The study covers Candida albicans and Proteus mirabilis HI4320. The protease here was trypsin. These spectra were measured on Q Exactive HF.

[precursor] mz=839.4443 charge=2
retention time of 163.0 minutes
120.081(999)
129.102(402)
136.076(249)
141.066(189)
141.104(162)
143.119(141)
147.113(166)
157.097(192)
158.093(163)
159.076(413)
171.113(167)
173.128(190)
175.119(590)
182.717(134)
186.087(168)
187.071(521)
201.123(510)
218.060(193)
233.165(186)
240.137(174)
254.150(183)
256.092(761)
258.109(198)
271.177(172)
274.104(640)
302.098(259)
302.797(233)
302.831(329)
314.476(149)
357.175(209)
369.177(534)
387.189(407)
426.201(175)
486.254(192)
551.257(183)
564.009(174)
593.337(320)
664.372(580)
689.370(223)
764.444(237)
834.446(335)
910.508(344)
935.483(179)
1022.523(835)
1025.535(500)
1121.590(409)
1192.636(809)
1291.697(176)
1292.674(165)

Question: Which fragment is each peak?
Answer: y1+ 175.119 | y5+ 551.257 | y8+ 834.446 | y9+ 935.483 | y10+ 1022.523 | y11+ 1121.590 | y12+ 1192.636 | y13+ 1291.697 | b2+ 187.071 | b3+ 274.104 | b4+ 387.189 | b5+ 486.254 | y1-NH3+ 158.093 | b3-H2O+ 256.092 | b4-H2O+ 369.177 | a2+ 159.076 | int VA-CO 143.119 | int VA 171.113 | int SL-CO 173.128 | int SL 201.123

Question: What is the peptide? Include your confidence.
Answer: DASLVAVSTGLLASMSR (almost certain, 99%)
Another precursor seems to contribute: DKQDLIFGC(+57.02)EQGVDFVAASFIR/3 at m/z 839.08, with y5+ 593.337 | y6+ 664.372 | y8+ 910.508 | y9+ 1025.535